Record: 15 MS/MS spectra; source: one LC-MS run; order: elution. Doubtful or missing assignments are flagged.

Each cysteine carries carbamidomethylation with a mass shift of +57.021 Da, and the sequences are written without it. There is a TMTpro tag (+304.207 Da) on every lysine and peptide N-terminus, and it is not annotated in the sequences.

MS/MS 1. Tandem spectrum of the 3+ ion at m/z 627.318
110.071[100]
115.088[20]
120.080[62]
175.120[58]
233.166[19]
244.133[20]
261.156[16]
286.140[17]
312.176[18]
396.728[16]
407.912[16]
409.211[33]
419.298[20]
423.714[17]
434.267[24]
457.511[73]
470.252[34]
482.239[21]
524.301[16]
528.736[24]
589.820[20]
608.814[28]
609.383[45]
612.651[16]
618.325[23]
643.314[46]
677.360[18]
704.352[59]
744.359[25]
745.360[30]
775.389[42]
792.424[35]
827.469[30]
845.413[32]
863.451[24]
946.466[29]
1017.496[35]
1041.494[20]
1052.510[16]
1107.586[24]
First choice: DSR[Deamidated]GAAATTTTTEHR
Probability correct: 70%
Other possibilities: n/a
Peak assignments:
110.071[100] [immonium H]
115.088[20] [n/a]
120.080[62] [n/a]
175.120[58] [y1]
233.166[19] [n/a]
244.133[20] [n/a]
261.156[16] [n/a]
286.140[17] [n/a]
312.176[18] [y2]
396.728[16] [n/a]
407.912[16] [n/a]
409.211[33] [n/a]
419.298[20] [n/a]
423.714[17] [b6-NH3 2+]
434.267[24] [n/a]
457.511[73] [n/a]
470.252[34] [n/a]
482.239[21] [n/a]
524.301[16] [n/a]
528.736[24] [n/a]
589.820[20] [n/a]
608.814[28] [n/a]
609.383[45] [n/a]
612.651[16] [n/a]
618.325[23] [n/a]
643.314[46] [y5]
677.360[18] [n/a]
704.352[59] [b4-NH3]
744.359[25] [y6]
745.360[30] [n/a]
775.389[42] [b5-NH3]
792.424[35] [b5]
827.469[30] [n/a]
845.413[32] [y7]
863.451[24] [b6]
946.466[29] [y8]
1017.496[35] [y9]
1041.494[20] [n/a]
1052.510[16] [n/a]
1107.586[24] [n/a]

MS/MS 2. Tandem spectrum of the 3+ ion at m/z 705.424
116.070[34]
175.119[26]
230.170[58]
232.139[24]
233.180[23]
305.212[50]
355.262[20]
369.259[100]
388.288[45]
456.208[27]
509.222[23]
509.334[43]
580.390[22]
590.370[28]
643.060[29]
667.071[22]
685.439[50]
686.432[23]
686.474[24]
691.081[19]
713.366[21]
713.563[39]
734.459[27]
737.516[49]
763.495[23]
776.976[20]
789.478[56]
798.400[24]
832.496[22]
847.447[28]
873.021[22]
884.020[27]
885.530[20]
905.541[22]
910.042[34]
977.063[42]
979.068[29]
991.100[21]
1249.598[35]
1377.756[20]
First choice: KPTSAKPSSTTP
Probability correct: 45%
Other possibilities: n/a
Peak assignments:
116.070[34] [y1]
175.119[26] [n/a]
230.170[58] [n/a]
232.139[24] [n/a]
233.180[23] [n/a]
305.212[50] [intact tag]
355.262[20] [n/a]
369.259[100] [b1 2+]
388.288[45] [n/a]
456.208[27] [n/a]
509.222[23] [n/a]
509.334[43] [n/a]
580.390[22] [n/a]
590.370[28] [n/a]
643.060[29] [n/a]
667.071[22] [n/a]
685.439[50] [n/a]
686.432[23] [n/a]
686.474[24] [n/a]
691.081[19] [n/a]
713.366[21] [n/a]
713.563[39] [n/a]
734.459[27] [n/a]
737.516[49] [b1]
763.495[23] [b6 2+]
776.976[20] [n/a]
789.478[56] [n/a]
798.400[24] [n/a]
832.496[22] [n/a]
847.447[28] [n/a]
873.021[22] [n/a]
884.020[27] [n/a]
885.530[20] [n/a]
905.541[22] [n/a]
910.042[34] [n/a]
977.063[42] [n/a]
979.068[29] [n/a]
991.100[21] [b11-H2O 2+]
1249.598[35] [n/a]
1377.756[20] [y11]

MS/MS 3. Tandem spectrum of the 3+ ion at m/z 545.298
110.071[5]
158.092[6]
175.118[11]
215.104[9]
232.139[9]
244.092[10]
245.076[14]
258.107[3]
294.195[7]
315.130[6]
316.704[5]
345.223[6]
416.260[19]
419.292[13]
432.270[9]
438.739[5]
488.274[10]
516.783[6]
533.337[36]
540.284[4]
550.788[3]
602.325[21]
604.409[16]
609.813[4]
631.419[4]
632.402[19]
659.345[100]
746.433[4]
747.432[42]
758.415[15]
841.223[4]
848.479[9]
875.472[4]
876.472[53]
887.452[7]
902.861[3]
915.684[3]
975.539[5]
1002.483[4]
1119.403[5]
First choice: QSAREVGELQGR
Probability correct: 90%
Other possibilities: n/a
Protein: Myosin-14 (MYH14, Q7Z406)
Order taken from the database: Q1-R4, E8-Q10
Peak assignments:
110.071[5] [n/a]
158.092[6] [y1-NH3]
175.118[11] [y1]
215.104[9] [n/a]
232.139[9] [y2]
244.092[10] [n/a]
245.076[14] [n/a]
258.107[3] [n/a]
294.195[7] [n/a]
315.130[6] [n/a]
316.704[5] [n/a]
345.223[6] [n/a]
416.260[19] [n/a]
419.292[13] [n/a]
432.270[9] [n/a]
438.739[5] [b5 2+]
488.274[10] [b6 2+]
516.783[6] [b7 2+]
533.337[36] [n/a]
540.284[4] [n/a]
550.788[3] [n/a]
602.325[21] [y5]
604.409[16] [n/a]
609.813[4] [n/a]
631.419[4] [n/a]
632.402[19] [n/a]
659.345[100] [y6]
746.433[4] [n/a]
747.432[42] [b4]
758.415[15] [y7]
841.223[4] [n/a]
848.479[9] [a5]
875.472[4] [n/a]
876.472[53] [b5]
887.452[7] [y8]
902.861[3] [n/a]
915.684[3] [n/a]
975.539[5] [b6]
1002.483[4] [n/a]
1119.403[5] [n/a]

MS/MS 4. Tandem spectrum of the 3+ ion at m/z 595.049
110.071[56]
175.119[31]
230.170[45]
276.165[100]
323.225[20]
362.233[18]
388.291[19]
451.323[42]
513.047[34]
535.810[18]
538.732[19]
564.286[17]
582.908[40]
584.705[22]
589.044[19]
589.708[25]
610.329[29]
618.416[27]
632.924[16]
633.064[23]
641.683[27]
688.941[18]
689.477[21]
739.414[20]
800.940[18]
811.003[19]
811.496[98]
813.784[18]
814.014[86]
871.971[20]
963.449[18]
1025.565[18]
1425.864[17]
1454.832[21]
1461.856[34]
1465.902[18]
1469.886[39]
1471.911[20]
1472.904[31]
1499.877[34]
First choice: TVLIKTIETR at M+1
Probability correct: 99%
Other possibilities: n/a
Protein: Peripherin (PRPH, P41219)
Order taken from the database: V2-L3, I4-T6
Peak assignments:
110.071[56] [n/a]
175.119[31] [y1]
230.170[45] [n/a]
276.165[100] [y2]
323.225[20] [n/a]
362.233[18] [n/a]
388.291[19] [n/a]
451.323[42] [n/a]
513.047[34] [n/a]
535.810[18] [n/a]
538.732[19] [n/a]
564.286[17] [n/a]
582.908[40] [n/a]
584.705[22] [n/a]
589.044[19] [precursor-NH3 3+]
589.708[25] [n/a]
610.329[29] [n/a]
618.416[27] [b3]
632.924[16] [b6 2+]
633.064[23] [n/a]
641.683[27] [n/a]
688.941[18] [y9 2+]
689.477[21] [b7 2+]
739.414[20] [n/a]
800.940[18] [n/a]
811.003[19] [n/a]
811.496[98] [n/a]
813.784[18] [n/a]
814.014[86] [n/a]
871.971[20] [n/a]
963.449[18] [n/a]
1025.565[18] [n/a]
1425.864[17] [n/a]
1454.832[21] [n/a]
1461.856[34] [n/a]
1465.902[18] [n/a]
1469.886[39] [n/a]
1471.911[20] [n/a]
1472.904[31] [n/a]
1499.877[34] [n/a]

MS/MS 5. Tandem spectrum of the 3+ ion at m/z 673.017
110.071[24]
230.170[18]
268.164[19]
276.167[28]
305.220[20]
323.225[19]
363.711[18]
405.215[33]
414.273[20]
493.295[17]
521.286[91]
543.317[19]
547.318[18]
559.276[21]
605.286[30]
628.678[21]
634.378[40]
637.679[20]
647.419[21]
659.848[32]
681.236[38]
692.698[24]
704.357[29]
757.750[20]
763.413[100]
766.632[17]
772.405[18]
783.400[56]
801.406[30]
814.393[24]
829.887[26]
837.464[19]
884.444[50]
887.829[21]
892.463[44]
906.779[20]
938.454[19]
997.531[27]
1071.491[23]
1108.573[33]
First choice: SELEEQLT[Dehydrated]PVAEETR
Probability correct: 75%
Other possibilities: n/a
Peak assignments:
110.071[24] [n/a]
230.170[18] [n/a]
268.164[19] [internal PVA]
276.167[28] [y2]
305.220[20] [n/a]
323.225[19] [n/a]
363.711[18] [n/a]
405.215[33] [y3]
414.273[20] [n/a]
493.295[17] [a2]
521.286[91] [b2]
543.317[19] [n/a]
547.318[18] [n/a]
559.276[21] [n/a]
605.286[30] [y5]
628.678[21] [n/a]
634.378[40] [b3]
637.679[20] [n/a]
647.419[21] [n/a]
659.848[32] [n/a]
681.236[38] [n/a]
692.698[24] [n/a]
704.357[29] [y6]
757.750[20] [n/a]
763.413[100] [b4]
766.632[17] [n/a]
772.405[18] [n/a]
783.400[56] [y7-H2O]
801.406[30] [y7]
814.393[24] [n/a]
829.887[26] [n/a]
837.464[19] [n/a]
884.444[50] [y8]
887.829[21] [n/a]
892.463[44] [b5]
906.779[20] [n/a]
938.454[19] [n/a]
997.531[27] [y9]
1071.491[23] [n/a]
1108.573[33] [y10-NH3]

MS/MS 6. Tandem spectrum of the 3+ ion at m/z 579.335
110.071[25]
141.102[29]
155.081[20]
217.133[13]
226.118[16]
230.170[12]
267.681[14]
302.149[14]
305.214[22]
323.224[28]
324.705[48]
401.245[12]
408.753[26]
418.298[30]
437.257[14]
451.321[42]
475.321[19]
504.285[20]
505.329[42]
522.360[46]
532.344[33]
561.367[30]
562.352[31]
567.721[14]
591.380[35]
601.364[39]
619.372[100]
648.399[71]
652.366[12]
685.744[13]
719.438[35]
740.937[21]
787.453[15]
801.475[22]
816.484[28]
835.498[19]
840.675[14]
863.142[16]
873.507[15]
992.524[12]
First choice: LGGSPFGPAGT[Dehydrated]GK
Probability correct: 85%
Other possibilities: n/a
Protein: Cytoplasmic dynein 1 heavy chain 1 (DYNC1H1, Q14204)
Order taken from the database: P5-F6, T11-G12
Peak assignments:
110.071[25] [n/a]
141.102[29] [n/a]
155.081[20] [internal GP]
217.133[13] [n/a]
226.118[16] [internal GPA]
230.170[12] [n/a]
267.681[14] [n/a]
302.149[14] [internal PFG]
305.214[22] [intact tag]
323.224[28] [n/a]
324.705[48] [y4 2+]
401.245[12] [n/a]
408.753[26] [y6 2+]
418.298[30] [b1]
437.257[14] [y7 2+]
451.321[42] [y1]
475.321[19] [b2]
504.285[20] [n/a]
505.329[42] [n/a]
522.360[46] [n/a]
532.344[33] [b3]
561.367[30] [n/a]
562.352[31] [n/a]
567.721[14] [n/a]
591.380[35] [y3]
601.364[39] [b4-H2O]
619.372[100] [b4]
648.399[71] [y4]
652.366[12] [n/a]
685.744[13] [n/a]
719.438[35] [y5]
740.937[21] [n/a]
787.453[15] [n/a]
801.475[22] [n/a]
816.484[28] [y6]
835.498[19] [n/a]
840.675[14] [n/a]
863.142[16] [n/a]
873.507[15] [y7]
992.524[12] [n/a]

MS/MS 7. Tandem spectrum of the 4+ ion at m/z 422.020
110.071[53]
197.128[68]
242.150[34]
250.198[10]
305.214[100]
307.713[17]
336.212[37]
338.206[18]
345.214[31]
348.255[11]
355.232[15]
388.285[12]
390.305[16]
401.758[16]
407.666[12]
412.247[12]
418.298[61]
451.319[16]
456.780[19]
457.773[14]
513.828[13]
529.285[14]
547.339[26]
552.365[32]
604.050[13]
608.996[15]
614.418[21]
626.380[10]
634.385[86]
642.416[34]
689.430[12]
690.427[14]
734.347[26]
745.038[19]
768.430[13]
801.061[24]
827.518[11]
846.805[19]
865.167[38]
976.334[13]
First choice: LE[Dehydrated]ILQIHTK
Probability correct: 35%
Other possibilities: n/a
Peak assignments:
110.071[53] [immonium H]
197.128[68] [n/a]
242.150[34] [internal LQ]
250.198[10] [n/a]
305.214[100] [intact tag]
307.713[17] [n/a]
336.212[37] [y3-H2O 2+]
338.206[18] [internal E[Dehydrated]IL]
345.214[31] [y3 2+]
348.255[11] [n/a]
355.232[15] [internal ILQ]
388.285[12] [n/a]
390.305[16] [a1]
401.758[16] [y4 2+]
407.666[12] [n/a]
412.247[12] [n/a]
418.298[61] [b1]
451.319[16] [y1]
456.780[19] [y5-H2O 2+]
457.773[14] [n/a]
513.828[13] [n/a]
529.285[14] [n/a]
547.339[26] [n/a]
552.365[32] [y2]
604.050[13] [n/a]
608.996[15] [n/a]
614.418[21] [a3]
626.380[10] [n/a]
634.385[86] [y8 2+]
642.416[34] [b3]
689.430[12] [y3]
690.427[14] [n/a]
734.347[26] [n/a]
745.038[19] [n/a]
768.430[13] [n/a]
801.061[24] [n/a]
827.518[11] [n/a]
846.805[19] [n/a]
865.167[38] [n/a]
976.334[13] [n/a]

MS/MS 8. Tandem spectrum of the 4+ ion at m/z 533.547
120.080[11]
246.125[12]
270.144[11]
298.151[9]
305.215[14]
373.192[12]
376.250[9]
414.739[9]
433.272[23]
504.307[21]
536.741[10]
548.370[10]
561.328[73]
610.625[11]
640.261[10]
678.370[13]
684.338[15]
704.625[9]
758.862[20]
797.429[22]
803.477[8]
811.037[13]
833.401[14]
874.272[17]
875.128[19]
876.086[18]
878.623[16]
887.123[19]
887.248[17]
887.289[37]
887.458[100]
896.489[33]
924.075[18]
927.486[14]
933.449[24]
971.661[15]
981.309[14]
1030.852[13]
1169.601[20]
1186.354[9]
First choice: AGAGLSSLCLVLSTRPHS at M+1
Probability correct: 90%
Other possibilities: n/a
Protein: Putative hydrolase DDAH2 (DDAH2, O95865)
Order taken from the database: L5-L8, C9-L10, S13-S18
Peak assignments:
120.080[11] [n/a]
246.125[12] [n/a]
270.144[11] [n/a]
298.151[9] [n/a]
305.215[14] [intact tag]
373.192[12] [n/a]
376.250[9] [b1]
414.739[9] [n/a]
433.272[23] [b2]
504.307[21] [b3]
536.741[10] [n/a]
548.370[10] [n/a]
561.328[73] [b4]
610.625[11] [n/a]
640.261[10] [n/a]
678.370[13] [n/a]
684.338[15] [y6]
704.625[9] [n/a]
758.862[20] [n/a]
797.429[22] [y7]
803.477[8] [n/a]
811.037[13] [n/a]
833.401[14] [n/a]
874.272[17] [n/a]
875.128[19] [n/a]
876.086[18] [n/a]
878.623[16] [n/a]
887.123[19] [n/a]
887.248[17] [n/a]
887.289[37] [n/a]
887.458[100] [n/a]
896.489[33] [y8]
924.075[18] [n/a]
927.486[14] [n/a]
933.449[24] [n/a]
971.661[15] [n/a]
981.309[14] [n/a]
1030.852[13] [n/a]
1169.601[20] [y10]
1186.354[9] [n/a]

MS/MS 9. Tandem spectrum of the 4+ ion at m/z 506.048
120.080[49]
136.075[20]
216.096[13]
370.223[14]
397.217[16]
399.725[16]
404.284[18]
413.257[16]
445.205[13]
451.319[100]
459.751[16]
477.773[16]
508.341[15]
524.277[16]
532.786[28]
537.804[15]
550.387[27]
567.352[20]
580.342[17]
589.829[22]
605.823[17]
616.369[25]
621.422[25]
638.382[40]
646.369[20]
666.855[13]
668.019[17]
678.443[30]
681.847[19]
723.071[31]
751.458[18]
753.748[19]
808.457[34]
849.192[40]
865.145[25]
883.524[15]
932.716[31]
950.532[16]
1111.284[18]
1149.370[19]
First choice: VYATSQQIFGAVK at M+1
Probability correct: 99%
Other possibilities: n/a
Protein: MICOS complex subunit MIC27 (APOOL, Q6UXV4)
Order taken from the database: T4-I8
Peak assignments:
120.080[49] [immonium F]
136.075[20] [immonium Y]
216.096[13] [internal SQ]
370.223[14] [n/a]
397.217[16] [n/a]
399.725[16] [n/a]
404.284[18] [b1]
413.257[16] [y5 2+]
445.205[13] [internal TSQQ]
451.319[100] [y1]
459.751[16] [n/a]
477.773[16] [n/a]
508.341[15] [n/a]
524.277[16] [n/a]
532.786[28] [n/a]
537.804[15] [n/a]
550.387[27] [y2]
567.352[20] [b2]
580.342[17] [n/a]
589.829[22] [n/a]
605.823[17] [n/a]
616.369[25] [n/a]
621.422[25] [y3]
638.382[40] [b3]
646.369[20] [n/a]
666.855[13] [n/a]
668.019[17] [n/a]
678.443[30] [y4]
681.847[19] [n/a]
723.071[31] [n/a]
751.458[18] [n/a]
753.748[19] [n/a]
808.457[34] [b5-H2O]
849.192[40] [n/a]
865.145[25] [n/a]
883.524[15] [n/a]
932.716[31] [n/a]
950.532[16] [n/a]
1111.284[18] [n/a]
1149.370[19] [n/a]

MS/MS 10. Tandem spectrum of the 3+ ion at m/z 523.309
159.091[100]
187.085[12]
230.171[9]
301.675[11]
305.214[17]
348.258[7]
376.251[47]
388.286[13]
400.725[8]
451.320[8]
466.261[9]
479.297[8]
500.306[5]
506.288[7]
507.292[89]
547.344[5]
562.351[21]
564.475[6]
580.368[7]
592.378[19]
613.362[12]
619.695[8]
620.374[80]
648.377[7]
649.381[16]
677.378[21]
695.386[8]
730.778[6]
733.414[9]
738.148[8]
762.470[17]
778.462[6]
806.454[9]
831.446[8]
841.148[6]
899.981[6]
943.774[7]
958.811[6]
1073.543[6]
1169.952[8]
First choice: AMLWLS[Dehydrated]EK
Probability correct: 75%
Other possibilities: AMLWLSE[Dehydrated]K [15%]
Protein: ATP-dependent 6-phosphofructokinase, liver type (PFKL, P17858)
Peak assignments, assuming the first:
159.091[100] [immonium W]
187.085[12] [n/a]
230.171[9] [n/a]
301.675[11] [n/a]
305.214[17] [intact tag]
348.258[7] [a1]
376.251[47] [b1]
388.286[13] [n/a]
400.725[8] [n/a]
451.320[8] [y1]
466.261[9] [y5-NH3 2+]
479.297[8] [a2]
500.306[5] [n/a]
506.288[7] [n/a]
507.292[89] [b2]
547.344[5] [n/a]
562.351[21] [y2-H2O]
564.475[6] [n/a]
580.368[7] [y2]
592.378[19] [a3]
613.362[12] [n/a]
619.695[8] [n/a]
620.374[80] [b3]
648.377[7] [n/a]
649.381[16] [y3]
677.378[21] [n/a]
695.386[8] [n/a]
730.778[6] [n/a]
733.414[9] [n/a]
738.148[8] [n/a]
762.470[17] [y4]
778.462[6] [a4]
806.454[9] [b4]
831.446[8] [n/a]
841.148[6] [n/a]
899.981[6] [n/a]
943.774[7] [n/a]
958.811[6] [n/a]
1073.543[6] [n/a]
1169.952[8] [n/a]

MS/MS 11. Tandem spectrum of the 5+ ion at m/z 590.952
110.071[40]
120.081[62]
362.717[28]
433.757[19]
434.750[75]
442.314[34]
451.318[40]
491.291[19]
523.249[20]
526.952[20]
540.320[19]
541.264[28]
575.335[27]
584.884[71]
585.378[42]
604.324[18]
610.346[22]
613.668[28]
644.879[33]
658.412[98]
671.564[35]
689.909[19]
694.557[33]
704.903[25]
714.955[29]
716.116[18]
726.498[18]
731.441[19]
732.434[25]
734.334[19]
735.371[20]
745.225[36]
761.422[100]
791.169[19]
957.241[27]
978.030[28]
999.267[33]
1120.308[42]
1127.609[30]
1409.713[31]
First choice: AGAVGAHLPASGLDIFGDLKK at M+1
Probability correct: 90%
Other possibilities: n/a
Protein: Signal peptidase complex catalytic subunit SEC11C (SEC11C, Q9BY50)
Order taken from the database: A1-A6, P9-A10, S11-D14, G17-L19
Peak assignments:
110.071[40] [immonium H]
120.081[62] [immonium F]
362.717[28] [n/a]
433.757[19] [n/a]
434.750[75] [b7 2+]
442.314[34] [y2 2+]
451.318[40] [y1]
491.291[19] [b8 2+]
523.249[20] [n/a]
526.952[20] [n/a]
540.320[19] [n/a]
541.264[28] [internal PASGLD]
575.335[27] [b10 2+]
584.884[71] [y5 2+]
585.378[42] [n/a]
604.324[18] [n/a]
610.346[22] [n/a]
613.668[28] [n/a]
644.879[33] [n/a]
658.412[98] [y6 2+]
671.564[35] [n/a]
689.909[19] [n/a]
694.557[33] [n/a]
704.903[25] [n/a]
714.955[29] [y7 2+]
716.116[18] [n/a]
726.498[18] [n/a]
731.441[19] [b6]
732.434[25] [n/a]
734.334[19] [n/a]
735.371[20] [n/a]
745.225[36] [n/a]
761.422[100] [b14 2+]
791.169[19] [n/a]
957.241[27] [n/a]
978.030[28] [n/a]
999.267[33] [n/a]
1120.308[42] [n/a]
1127.609[30] [n/a]
1409.713[31] [n/a]

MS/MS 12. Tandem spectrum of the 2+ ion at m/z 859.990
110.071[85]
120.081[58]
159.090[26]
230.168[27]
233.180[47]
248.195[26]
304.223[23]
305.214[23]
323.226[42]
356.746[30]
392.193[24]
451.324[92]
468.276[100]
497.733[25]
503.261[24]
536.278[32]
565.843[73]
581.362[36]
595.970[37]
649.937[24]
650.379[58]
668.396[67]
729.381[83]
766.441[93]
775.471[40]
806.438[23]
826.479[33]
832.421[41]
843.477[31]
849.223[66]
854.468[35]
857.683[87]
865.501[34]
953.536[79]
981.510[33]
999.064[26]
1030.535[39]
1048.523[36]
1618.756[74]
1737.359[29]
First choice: YLSWVEWK
Probability correct: 99%
Other possibilities: n/a
Protein: Perilipin-2 (PLIN2, Q99541)
Order taken from the database: E6-W7
Peak assignments:
110.071[85] [n/a]
120.081[58] [n/a]
159.090[26] [immonium W]
230.168[27] [n/a]
233.180[47] [n/a]
248.195[26] [n/a]
304.223[23] [n/a]
305.214[23] [intact tag]
323.226[42] [n/a]
356.746[30] [n/a]
392.193[24] [n/a]
451.324[92] [y1]
468.276[100] [b1]
497.733[25] [n/a]
503.261[24] [n/a]
536.278[32] [n/a]
565.843[73] [n/a]
581.362[36] [b2]
595.970[37] [n/a]
649.937[24] [n/a]
650.379[58] [b3-H2O]
668.396[67] [b3]
729.381[83] [n/a]
766.441[93] [y3]
775.471[40] [n/a]
806.438[23] [n/a]
826.479[33] [a4]
832.421[41] [n/a]
843.477[31] [n/a]
849.223[66] [n/a]
854.468[35] [b4]
857.683[87] [n/a]
865.501[34] [y4]
953.536[79] [b5]
981.510[33] [n/a]
999.064[26] [n/a]
1030.535[39] [n/a]
1048.523[36] [n/a]
1618.756[74] [n/a]
1737.359[29] [n/a]

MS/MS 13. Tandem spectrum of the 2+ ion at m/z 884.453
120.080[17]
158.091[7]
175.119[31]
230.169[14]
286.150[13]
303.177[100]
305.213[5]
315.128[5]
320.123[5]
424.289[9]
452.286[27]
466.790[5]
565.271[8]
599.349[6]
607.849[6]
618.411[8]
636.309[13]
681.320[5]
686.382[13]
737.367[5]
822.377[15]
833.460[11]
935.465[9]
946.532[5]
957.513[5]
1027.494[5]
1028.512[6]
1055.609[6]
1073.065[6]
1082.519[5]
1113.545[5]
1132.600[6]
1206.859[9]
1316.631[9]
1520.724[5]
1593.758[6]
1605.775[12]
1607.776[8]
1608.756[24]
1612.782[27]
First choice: FFSFLGEAFDGAR
Probability correct: 99%
Other possibilities: n/a
Order taken from the database: G6-E7, F9-D10, G11-A12
Peak assignments:
120.080[17] [immonium F]
158.091[7] [y1-NH3]
175.119[31] [y1]
230.169[14] [n/a]
286.150[13] [y3-NH3]
303.177[100] [y3]
305.213[5] [intact tag]
315.128[5] [n/a]
320.123[5] [internal FDG]
424.289[9] [a1]
452.286[27] [b1]
466.790[5] [n/a]
565.271[8] [y5]
599.349[6] [b2]
607.849[6] [n/a]
618.411[8] [n/a]
636.309[13] [y6]
681.320[5] [n/a]
686.382[13] [b3]
737.367[5] [n/a]
822.377[15] [y8]
833.460[11] [b4]
935.465[9] [y9]
946.532[5] [b5]
957.513[5] [n/a]
1027.494[5] [n/a]
1028.512[6] [n/a]
1055.609[6] [n/a]
1073.065[6] [n/a]
1082.519[5] [y10]
1113.545[5] [n/a]
1132.600[6] [b7]
1206.859[9] [n/a]
1316.631[9] [y12]
1520.724[5] [n/a]
1593.758[6] [n/a]
1605.775[12] [n/a]
1607.776[8] [n/a]
1608.756[24] [n/a]
1612.782[27] [n/a]

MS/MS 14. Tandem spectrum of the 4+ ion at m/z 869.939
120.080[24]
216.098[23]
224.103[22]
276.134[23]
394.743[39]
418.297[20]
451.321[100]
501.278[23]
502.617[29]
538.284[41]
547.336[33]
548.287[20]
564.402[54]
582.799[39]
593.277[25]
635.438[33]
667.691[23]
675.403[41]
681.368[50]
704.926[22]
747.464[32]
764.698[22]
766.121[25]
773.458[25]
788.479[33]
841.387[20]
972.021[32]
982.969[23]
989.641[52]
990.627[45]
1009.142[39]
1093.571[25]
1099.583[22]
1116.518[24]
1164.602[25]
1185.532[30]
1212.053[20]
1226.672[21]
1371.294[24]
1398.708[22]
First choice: IEQLCSGAAYCQFMDM[Oxidation]LFPGSIALK at M+2
Probability correct: 45%
Other possibilities: IEQLCSGAAYCQFM[Oxidation]DMLFPGSIALK at M+2 [40%]
Protein: Microtubule-associated protein RP/EB family member 1 (MAPRE1, Q15691)
Peak assignments, assuming the first:
120.080[24] [immonium F]
216.098[23] [internal SGA]
224.103[22] [n/a]
276.134[23] [n/a]
394.743[39] [n/a]
418.297[20] [b1]
451.321[100] [y1]
501.278[23] [n/a]
502.617[29] [n/a]
538.284[41] [n/a]
547.336[33] [b2]
548.287[20] [n/a]
564.402[54] [y2]
582.799[39] [n/a]
593.277[25] [n/a]
635.438[33] [y3]
667.691[23] [n/a]
675.403[41] [b3]
681.368[50] [n/a]
704.926[22] [n/a]
747.464[32] [n/a]
764.698[22] [n/a]
766.121[25] [n/a]
773.458[25] [n/a]
788.479[33] [b4]
841.387[20] [n/a]
972.021[32] [n/a]
982.969[23] [n/a]
989.641[52] [y7]
990.627[45] [n/a]
1009.142[39] [n/a]
1093.571[25] [n/a]
1099.583[22] [n/a]
1116.518[24] [n/a]
1164.602[25] [n/a]
1185.532[30] [n/a]
1212.053[20] [n/a]
1226.672[21] [n/a]
1371.294[24] [n/a]
1398.708[22] [n/a]

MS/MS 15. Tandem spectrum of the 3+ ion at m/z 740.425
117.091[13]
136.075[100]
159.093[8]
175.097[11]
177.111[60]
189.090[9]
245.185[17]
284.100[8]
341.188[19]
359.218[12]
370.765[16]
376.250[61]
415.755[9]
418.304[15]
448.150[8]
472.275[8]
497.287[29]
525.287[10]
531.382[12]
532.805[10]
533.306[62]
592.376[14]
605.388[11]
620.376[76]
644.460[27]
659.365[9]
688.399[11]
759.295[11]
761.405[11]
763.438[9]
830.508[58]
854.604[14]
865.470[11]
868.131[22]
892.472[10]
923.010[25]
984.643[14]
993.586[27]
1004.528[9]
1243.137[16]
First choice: APFPLYALQVDPSTGLLI
Probability correct: 90%
Other possibilities: n/a
Protein: Guanine nucleotide-exchange factor SEC12 (PREB, Q9HCU5)
Order taken from the database: P2-F3, P4-L5, A7-L16
Peak assignments:
117.091[13] [n/a]
136.075[100] [immonium Y]
159.093[8] [n/a]
175.097[11] [n/a]
177.111[60] [n/a]
189.090[9] [n/a]
245.185[17] [y2]
284.100[8] [n/a]
341.188[19] [n/a]
359.218[12] [n/a]
370.765[16] [n/a]
376.250[61] [b1]
415.755[9] [n/a]
418.304[15] [n/a]
448.150[8] [n/a]
472.275[8] [n/a]
497.287[29] [n/a]
525.287[10] [n/a]
531.382[12] [n/a]
532.805[10] [n/a]
533.306[62] [n/a]
592.376[14] [a3]
605.388[11] [n/a]
620.376[76] [b3]
644.460[27] [n/a]
659.365[9] [n/a]
688.399[11] [n/a]
759.295[11] [n/a]
761.405[11] [n/a]
763.438[9] [n/a]
830.508[58] [b5]
854.604[14] [n/a]
865.470[11] [n/a]
868.131[22] [n/a]
892.472[10] [n/a]
923.010[25] [n/a]
984.643[14] [n/a]
993.586[27] [b6]
1004.528[9] [n/a]
1243.137[16] [n/a]

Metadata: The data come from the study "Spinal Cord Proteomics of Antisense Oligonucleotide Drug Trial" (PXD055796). Sample organism: Homo sapiens. Recorded for this sample: run type: fraction series; material: spinal cord tissue; extract: high-pH reversed-phase peptide fraction; fraction: 28. Peptides were produced with trypsin as the protease. Note that the data were acquired on Orbitrap Astral with HCD fragmentation.